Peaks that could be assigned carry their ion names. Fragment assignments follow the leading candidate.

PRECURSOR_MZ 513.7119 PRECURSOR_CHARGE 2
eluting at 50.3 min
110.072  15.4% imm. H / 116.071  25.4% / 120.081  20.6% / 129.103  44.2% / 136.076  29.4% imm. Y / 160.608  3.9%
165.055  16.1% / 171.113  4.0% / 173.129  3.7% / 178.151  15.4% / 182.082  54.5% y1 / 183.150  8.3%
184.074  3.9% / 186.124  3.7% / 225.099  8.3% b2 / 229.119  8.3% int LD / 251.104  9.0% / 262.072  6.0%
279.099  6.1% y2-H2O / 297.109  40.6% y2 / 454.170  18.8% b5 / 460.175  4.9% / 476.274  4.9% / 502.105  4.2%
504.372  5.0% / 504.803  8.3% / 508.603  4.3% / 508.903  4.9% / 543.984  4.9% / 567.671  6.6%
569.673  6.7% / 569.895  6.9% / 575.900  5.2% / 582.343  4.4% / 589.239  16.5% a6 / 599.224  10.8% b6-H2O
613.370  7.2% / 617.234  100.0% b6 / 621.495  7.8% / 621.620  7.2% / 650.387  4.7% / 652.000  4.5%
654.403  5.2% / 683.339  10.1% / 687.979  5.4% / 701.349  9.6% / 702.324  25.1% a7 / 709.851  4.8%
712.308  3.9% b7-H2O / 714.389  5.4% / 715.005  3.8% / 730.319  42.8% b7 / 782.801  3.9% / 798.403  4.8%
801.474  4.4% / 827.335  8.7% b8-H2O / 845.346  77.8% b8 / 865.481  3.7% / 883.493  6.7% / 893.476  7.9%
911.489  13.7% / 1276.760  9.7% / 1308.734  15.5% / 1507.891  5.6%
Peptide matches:
#1 HSDGGYLDY, firm
Modified residues: none | Precursor error: +0.2 ppm | Intensity explained: 55% | Bond coverage: 5 of 8 | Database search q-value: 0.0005 | Protein match: Mitochondrial sodium/calcium exchanger protein (SLC8B1, Q6J4K2) | Position in protein: 75-83 | Taxon: Homo sapiens | Neutral mass: 1025.409 Da

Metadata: organism=Homo sapiens. Experimental condition: strain: HCT116; material: colon cancer cells. No protease was used to prepare these peptides. MS instrument: Orbitrap Fusion Lumos.